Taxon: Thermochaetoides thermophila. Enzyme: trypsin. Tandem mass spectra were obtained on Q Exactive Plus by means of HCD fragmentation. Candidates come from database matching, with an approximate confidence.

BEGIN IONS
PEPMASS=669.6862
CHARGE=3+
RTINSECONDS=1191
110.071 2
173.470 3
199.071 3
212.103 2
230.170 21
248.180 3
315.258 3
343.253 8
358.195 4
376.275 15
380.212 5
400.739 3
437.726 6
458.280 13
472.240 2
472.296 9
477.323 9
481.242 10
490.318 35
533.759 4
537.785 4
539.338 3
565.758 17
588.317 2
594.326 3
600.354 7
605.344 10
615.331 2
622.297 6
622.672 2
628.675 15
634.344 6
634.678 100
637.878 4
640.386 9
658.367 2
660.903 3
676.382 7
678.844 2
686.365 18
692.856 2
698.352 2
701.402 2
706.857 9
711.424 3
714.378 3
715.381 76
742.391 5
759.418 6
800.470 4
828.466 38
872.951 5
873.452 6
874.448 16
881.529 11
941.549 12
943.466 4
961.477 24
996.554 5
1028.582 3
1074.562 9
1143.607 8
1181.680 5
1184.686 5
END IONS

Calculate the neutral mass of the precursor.
2006.037 Da, the result of (m/z minus 1.00728) times 3.

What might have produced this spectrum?
(+229.16)-LEQDILSDM(+57.02)ADNK(+229.16) - 85% / anything else - 15%

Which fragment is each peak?
376.275 = y1 +K(+229.16) | 490.318 = y2 +N | 605.344 = y3 +D | 676.382 = y4 +A | 533.759 = y7(2+) +SDM(+57.02) | 343.253 = b1 +(+229.16)-L | 472.296 = b2 +E | 600.354 = b3 +Q | 715.381 = b4 +D | 828.466 = b5 +I | 941.549 = b6 +L | 1028.582 = b7 +S | 1143.607 = b8 +D | 588.317 = y3-17 | 658.367 = y4-18 | 698.352 = b4-17 | 315.258 = a1 | 800.470 = a5 | 230.170 = whole tag

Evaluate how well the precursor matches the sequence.
Referenced to the computed m/z of 669.6871, the error is -1.4 ppm.

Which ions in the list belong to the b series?
b1, b2, b3, b4, b5, b6, b7 and b8.